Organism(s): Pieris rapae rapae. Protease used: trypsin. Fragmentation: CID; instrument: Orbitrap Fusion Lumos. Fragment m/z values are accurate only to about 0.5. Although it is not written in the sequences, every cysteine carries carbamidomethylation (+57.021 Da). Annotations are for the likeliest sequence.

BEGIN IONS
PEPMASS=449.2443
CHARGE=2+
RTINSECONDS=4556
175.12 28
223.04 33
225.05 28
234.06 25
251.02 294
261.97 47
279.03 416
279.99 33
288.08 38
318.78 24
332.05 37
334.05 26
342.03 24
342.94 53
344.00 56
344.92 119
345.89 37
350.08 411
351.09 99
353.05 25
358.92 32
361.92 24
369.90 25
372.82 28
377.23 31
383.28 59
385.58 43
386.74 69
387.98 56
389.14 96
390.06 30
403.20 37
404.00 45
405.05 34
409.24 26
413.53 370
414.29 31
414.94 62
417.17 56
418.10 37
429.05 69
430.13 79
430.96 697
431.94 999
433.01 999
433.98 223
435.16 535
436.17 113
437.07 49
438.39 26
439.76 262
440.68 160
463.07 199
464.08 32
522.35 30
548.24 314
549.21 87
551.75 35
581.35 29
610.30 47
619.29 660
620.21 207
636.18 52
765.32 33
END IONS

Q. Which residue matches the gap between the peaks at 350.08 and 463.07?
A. Here the gap is 112.99, a match for leucine or isoleucine (L/I) with its residue mass of 113.08.

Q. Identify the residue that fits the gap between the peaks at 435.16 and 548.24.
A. The observed gap, 113.08, agrees with the residue mass of leucine or isoleucine (L/I), 113.08.

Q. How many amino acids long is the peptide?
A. 7 amino acid residues.

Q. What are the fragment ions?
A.
ion	m/z
y1	175.12
y2	288.08
y3	435.16
y4	548.24
y5	619.29
b2	279.03
b3	350.08
b4	463.07
b5	610.30
y3-H2O	417.17
y6-NH3	765.32
b3-H2O	332.05
a2	251.02
b3 iso1	351.09
y3 iso1	436.17
b4 iso1	464.08
y4 iso1	549.21
y5 iso1	620.21

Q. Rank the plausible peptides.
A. DYAIFLR, secure, 98%